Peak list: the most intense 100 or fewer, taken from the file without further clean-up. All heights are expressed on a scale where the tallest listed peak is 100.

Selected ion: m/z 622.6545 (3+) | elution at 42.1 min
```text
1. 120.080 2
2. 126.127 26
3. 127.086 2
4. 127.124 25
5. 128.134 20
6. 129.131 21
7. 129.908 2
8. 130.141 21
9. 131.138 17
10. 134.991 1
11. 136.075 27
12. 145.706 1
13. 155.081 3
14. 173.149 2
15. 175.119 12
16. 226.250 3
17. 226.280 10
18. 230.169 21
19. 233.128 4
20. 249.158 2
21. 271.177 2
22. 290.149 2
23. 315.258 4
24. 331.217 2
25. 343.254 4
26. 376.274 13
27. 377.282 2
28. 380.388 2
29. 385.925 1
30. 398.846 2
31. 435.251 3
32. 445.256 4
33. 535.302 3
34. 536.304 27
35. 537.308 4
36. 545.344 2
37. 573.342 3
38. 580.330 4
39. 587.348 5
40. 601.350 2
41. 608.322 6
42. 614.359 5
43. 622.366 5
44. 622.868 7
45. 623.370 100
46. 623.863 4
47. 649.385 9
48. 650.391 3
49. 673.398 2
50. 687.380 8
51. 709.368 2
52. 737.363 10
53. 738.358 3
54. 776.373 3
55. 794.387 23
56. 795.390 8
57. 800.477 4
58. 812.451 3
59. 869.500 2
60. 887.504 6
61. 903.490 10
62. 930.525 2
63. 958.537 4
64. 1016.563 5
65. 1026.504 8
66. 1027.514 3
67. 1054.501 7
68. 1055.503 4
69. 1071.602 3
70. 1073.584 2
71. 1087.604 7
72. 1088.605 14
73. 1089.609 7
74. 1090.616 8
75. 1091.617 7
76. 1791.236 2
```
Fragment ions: 376.274: y1, 536.304: y2, 649.385: y3, 812.451: y4, 331.217: b1, 445.256: b2, 608.322: b3, 737.363: b4, 794.387: b5, 1054.501: b7, 776.373: b5-H2O, 580.330: a3, 709.368: a4, 1026.504: a7, 127.086: internal GP-CO, 155.081: internal GP, 136.075: imm(Y), 230.169: tag ion, 126.127: tag reporter, 127.124: tag reporter, 128.134: tag reporter, 129.131: tag reporter, 130.141: tag reporter, 131.138: tag reporter, 537.308: y2 13C, 650.391: y3 13C, 795.390: b5 13C, 1027.514: a7 13C, 1055.503: b7 13C
Top hit: (tmt)-TNYEGPYYIC(cam)K(tmt)
Est. probability: 99%
Mods: a TMT 6/10/11-plex tag on the N-terminus, carbamidomethylation on C10 and a TMT 6/10/11-plex tag on K11
Chemical formula: C80[13C]8H130N16[15N]2O24S
Precursor error: -1.0 ppm
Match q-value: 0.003
Observed mass: 1864.942 Da
Stretches of unproven order: P6-Y7

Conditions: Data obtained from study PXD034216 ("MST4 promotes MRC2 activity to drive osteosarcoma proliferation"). Organism(s): Homo sapiens. Protease used: trypsin. The mass spectrometer used was Orbitrap Fusion, with HCD as the fragmentation method.